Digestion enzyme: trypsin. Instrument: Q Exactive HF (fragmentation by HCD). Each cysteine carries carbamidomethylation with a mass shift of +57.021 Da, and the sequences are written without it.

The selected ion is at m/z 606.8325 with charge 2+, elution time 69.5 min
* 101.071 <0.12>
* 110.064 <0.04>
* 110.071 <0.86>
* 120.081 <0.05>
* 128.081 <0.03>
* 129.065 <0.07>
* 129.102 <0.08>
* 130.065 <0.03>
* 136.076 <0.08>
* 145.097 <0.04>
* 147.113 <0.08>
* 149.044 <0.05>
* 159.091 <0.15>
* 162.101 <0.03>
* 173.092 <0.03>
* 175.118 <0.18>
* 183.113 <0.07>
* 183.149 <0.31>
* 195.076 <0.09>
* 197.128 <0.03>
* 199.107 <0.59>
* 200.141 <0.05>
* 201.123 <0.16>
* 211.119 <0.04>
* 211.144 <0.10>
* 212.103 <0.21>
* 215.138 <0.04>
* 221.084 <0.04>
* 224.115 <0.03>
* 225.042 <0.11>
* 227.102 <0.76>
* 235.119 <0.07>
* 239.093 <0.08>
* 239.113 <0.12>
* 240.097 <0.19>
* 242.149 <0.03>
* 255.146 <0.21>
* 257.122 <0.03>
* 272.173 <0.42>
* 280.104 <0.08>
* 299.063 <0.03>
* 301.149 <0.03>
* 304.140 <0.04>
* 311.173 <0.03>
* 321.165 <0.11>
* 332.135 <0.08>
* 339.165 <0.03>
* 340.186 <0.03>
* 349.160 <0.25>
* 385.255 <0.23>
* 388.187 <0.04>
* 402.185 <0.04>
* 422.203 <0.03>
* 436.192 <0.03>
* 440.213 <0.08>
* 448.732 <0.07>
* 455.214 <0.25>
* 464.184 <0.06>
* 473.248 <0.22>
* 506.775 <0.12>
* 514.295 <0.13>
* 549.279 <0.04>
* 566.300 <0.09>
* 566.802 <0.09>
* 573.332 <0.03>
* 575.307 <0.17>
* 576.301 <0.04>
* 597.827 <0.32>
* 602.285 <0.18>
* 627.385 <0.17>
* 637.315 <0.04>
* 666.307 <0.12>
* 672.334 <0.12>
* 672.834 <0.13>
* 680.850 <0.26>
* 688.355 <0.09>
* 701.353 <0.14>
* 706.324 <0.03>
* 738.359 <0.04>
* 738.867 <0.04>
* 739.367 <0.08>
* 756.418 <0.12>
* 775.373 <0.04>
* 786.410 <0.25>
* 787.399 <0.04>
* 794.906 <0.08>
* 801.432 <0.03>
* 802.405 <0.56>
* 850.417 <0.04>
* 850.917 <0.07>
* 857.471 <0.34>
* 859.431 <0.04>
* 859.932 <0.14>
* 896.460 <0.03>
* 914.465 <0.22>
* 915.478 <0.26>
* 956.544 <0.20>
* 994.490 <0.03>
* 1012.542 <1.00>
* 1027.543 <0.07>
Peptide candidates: {"QQVTELEPLR": 0.95}
Elemental formula: C52H89N15O18
Mass error: -0.5 ppm
Matched intensity: 17%
Backbone bonds with an ion: 7 of 9
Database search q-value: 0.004
Neutral mass: 1211.650 Da
Cleavage: one end was not made by the enzyme
Order not fixed by the main ion series: P8-L9
Assigned peaks: a1 at 101.071 | y1 at 175.118 | b2-H2O at 239.113 | b2-NH3 at 240.097 | b2 at 257.122 | b3-NH3 at 339.165 | y3 at 385.255 | b4-NH3 at 440.213 | y4 at 514.295 | parent-H2O++ at 597.827 | y5 at 627.385 | y6 at 756.418 | y7 at 857.471 | y8 at 956.544